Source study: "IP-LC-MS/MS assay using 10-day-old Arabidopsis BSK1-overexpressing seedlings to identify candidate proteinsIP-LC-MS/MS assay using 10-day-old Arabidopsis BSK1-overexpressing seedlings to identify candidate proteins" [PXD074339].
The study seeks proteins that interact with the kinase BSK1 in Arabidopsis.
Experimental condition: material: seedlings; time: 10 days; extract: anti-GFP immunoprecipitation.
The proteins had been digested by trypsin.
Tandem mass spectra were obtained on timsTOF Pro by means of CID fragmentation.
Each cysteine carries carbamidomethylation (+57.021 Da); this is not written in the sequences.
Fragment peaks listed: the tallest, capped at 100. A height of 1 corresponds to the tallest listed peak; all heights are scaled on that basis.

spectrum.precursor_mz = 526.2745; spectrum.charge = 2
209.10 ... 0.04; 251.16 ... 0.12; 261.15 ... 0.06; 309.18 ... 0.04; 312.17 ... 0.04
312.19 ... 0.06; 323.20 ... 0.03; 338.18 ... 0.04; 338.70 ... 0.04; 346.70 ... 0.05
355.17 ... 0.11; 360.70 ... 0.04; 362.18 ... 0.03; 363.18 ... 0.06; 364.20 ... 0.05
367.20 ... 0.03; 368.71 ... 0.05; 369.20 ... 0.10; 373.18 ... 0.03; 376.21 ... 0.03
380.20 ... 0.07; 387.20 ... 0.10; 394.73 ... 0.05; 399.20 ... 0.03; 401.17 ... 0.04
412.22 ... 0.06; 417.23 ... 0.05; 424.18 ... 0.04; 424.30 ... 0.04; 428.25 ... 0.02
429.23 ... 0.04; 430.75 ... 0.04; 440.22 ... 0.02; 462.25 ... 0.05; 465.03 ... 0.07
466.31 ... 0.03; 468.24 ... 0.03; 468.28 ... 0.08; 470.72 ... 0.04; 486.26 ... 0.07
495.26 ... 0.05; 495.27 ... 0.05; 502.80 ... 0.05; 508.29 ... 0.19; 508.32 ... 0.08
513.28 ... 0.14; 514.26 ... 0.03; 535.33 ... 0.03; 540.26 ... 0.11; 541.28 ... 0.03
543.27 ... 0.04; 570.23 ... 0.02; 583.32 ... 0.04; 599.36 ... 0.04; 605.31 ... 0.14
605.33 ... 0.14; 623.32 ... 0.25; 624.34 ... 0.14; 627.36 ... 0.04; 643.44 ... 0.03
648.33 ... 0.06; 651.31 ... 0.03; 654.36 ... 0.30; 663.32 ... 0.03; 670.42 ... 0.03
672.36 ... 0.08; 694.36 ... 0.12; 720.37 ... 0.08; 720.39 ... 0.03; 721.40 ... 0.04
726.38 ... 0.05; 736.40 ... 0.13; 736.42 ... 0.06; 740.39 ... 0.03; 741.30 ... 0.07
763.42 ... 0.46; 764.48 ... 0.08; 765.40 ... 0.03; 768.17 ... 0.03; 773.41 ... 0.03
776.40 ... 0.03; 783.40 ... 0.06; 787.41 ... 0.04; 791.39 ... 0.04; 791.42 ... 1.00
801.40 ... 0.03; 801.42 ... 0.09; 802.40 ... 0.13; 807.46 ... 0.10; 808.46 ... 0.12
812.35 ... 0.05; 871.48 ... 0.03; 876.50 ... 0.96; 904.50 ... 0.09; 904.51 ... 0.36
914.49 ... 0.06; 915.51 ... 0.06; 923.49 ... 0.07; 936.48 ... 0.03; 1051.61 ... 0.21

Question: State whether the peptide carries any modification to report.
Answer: No, nothing to report.

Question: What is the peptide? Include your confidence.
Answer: HIEKDPALE
Conf.: confident

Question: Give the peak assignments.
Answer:
791.42,b7+
876.50,a8+
763.42,a7+
654.36,y6-H2O+
623.32,b5+
508.29,b4+
605.31,b5-H2O+
387.20,b7-H2O++
904.50,b8+
720.37,b6+
672.36,y6+
380.20,b3+
412.22,KDPA internal
914.49,y8+
261.15,y2+
783.40,y7-H2O+
312.17,b5++
429.23,y4+
360.70,b6++
801.40,y7+
362.18,b3-H2O+
773.41,b7-H2O+

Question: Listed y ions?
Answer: y2, y4, y6, y7 and y8.

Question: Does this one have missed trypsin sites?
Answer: The sequence shows 1: after K4.